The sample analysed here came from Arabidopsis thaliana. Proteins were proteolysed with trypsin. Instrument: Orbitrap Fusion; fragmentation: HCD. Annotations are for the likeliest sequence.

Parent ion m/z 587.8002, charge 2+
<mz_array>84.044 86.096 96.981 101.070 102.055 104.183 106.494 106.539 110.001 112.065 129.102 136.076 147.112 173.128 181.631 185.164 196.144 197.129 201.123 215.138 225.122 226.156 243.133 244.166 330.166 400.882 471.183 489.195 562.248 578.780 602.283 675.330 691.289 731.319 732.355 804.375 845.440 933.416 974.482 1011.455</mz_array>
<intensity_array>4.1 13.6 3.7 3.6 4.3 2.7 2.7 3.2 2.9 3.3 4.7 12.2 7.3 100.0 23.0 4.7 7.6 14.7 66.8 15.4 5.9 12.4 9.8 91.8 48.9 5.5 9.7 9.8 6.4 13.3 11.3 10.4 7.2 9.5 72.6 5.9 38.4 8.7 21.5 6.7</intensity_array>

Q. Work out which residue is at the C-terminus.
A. Lysine [K].

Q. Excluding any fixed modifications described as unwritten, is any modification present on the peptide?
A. No, none.

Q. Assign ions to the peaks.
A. y1+ +K 147.112, y2+ +P 244.166, y7+ 675.330, y8+ +G 732.355, y9+ +I 845.440, y10+ +E 974.482, b2+ +SL 201.123, b3+ +E 330.166, y1-H2O+ 129.102, y2-H2O+ 226.156, a2+ 173.128, internal-LE-CO 215.138, internal-LE-H2O 225.122, internal-LE 243.133, imm. E-H2O 84.044, imm. L/I 86.096, imm. E 102.055

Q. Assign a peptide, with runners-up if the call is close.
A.
- SLEIGSGTADPK (99%)